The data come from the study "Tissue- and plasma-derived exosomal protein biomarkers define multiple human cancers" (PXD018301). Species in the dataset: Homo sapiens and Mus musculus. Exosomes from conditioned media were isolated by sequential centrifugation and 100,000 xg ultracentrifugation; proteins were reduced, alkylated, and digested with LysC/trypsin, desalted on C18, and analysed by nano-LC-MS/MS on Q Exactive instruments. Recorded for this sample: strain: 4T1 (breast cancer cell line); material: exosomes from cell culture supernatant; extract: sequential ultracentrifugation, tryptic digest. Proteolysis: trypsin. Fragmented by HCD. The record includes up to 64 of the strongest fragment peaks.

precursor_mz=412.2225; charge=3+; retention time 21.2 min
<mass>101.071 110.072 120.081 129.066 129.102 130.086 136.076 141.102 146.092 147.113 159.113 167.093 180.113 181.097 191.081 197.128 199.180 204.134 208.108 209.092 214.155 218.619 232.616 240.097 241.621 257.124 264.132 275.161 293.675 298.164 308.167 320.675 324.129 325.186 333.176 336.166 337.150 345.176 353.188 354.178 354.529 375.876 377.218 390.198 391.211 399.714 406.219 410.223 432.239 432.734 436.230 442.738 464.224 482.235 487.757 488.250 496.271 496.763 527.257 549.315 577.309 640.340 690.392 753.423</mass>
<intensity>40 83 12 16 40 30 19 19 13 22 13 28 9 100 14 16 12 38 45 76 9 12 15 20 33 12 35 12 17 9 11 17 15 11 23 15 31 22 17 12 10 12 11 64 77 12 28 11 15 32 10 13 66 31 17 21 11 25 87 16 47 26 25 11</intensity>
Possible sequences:
- QPQQIIHGE[+57.0215]K | likely, 65%
- QPQQIIH[+57.0215]GEK | long shot, 10%
- another sequence or form | long shot, 25%
Measured neutral mass: 1233.646 Da
Assigned peaks (top candidate): 101.071 [a1]; 110.072 [Imm-H]; 129.102 [y1-H2O]; 130.086 [y1-NH3]; 147.113 [y1]; 167.093 [y2 2+]; 208.108 [b2-H2O]; 209.092 [b2-NH3]; 257.124 [int(QQ)]; 264.132 [y4 2+]; 320.675 [y5 2+]; 333.176 [y2]; 336.166 [b3-H2O]; 337.150 [b3-NH3]; 354.178 [b3]; 377.218 [y6 2+]; 390.198 [y3]; 406.219 [precursor-H2O 3+]; 432.239 [y7-H2O 2+]; 432.734 [y7-NH3 2+]; 442.738 [b8-H2O 2+]; 464.224 [b4-H2O]; 482.235 [b4]; 496.271 [y8-H2O 2+]; 496.763 [y8-NH3 2+]; 527.257 [y4]; 577.309 [b5-H2O]; 640.340 [y5]; 690.392 [b6-H2O]; 753.423 [y6]